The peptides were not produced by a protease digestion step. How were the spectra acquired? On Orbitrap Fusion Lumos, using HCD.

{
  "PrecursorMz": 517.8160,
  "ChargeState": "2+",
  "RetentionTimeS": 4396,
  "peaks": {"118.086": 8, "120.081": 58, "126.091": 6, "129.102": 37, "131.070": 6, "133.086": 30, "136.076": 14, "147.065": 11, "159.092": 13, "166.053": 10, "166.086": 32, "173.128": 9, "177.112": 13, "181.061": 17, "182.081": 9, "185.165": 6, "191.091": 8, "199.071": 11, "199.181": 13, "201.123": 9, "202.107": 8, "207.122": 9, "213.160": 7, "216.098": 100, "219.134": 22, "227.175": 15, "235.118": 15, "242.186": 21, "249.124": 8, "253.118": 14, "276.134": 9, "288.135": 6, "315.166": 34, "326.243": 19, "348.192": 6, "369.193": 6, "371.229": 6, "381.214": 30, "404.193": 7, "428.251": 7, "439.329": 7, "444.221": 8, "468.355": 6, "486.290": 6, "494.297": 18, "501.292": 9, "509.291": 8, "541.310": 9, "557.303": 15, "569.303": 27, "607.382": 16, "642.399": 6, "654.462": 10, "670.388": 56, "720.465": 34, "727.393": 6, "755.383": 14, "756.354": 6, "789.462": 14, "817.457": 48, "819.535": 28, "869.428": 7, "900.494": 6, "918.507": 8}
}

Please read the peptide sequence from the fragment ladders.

The precursor, m/z 517.8160 with charge state 2+, has neutral mass 1033.617 Da.

y ions: C-terminus first, starting mass water plus a proton (19.018):
y1 166.086: +147.068 = F
y2 253.118: +87.032 = S
y3 381.214: +128.096 = K
y4 494.297: +113.083 = L/I
y5 607.382: +113.085 = L/I
y6 720.465: +113.083 = L/I
y7 819.535: +99.070 = V
MH+ - last y ion: 215.09 = maybe N + T, or Q + S; order not shown

b ladder from the N-terminus, baseline proton = 1.007:
b2 216.098: +215.091 = maybe N + T, or Q + S; order not shown
b3 315.166: +99.068 = V
b4 428.251: +113.085 = L/I

These singly charged ions give only part of the sequence: <gap 215.091>VLLLKSF. L is written for L/I.

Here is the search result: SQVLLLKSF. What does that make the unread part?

- SQ: calculated 215.091, observed 215.091
Peptide mass: 1033.617 Da (calculated).

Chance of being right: 0.99
Annotated peaks: 166.09 -> y1, 253.12 -> y2, 381.21 -> y3, 494.30 -> y4, 607.38 -> y5, 720.47 -> y6, 819.54 -> y7, 216.10 -> b2, 315.17 -> b3, 428.25 -> b4, 199.07 -> b2-NH3, 326.24 -> internal VLL, 439.33 -> internal VLLL, 468.36 -> internal LLLK, 120.08 -> imm(F)
Probably co-isolated: TRADLIFTV/2 at m/z 518.30, with 118.09 -> y1, 219.13 -> y2, 444.22 -> b4, 557.30 -> b5, 670.39 -> b6, 817.46 -> b7, 918.51 -> b8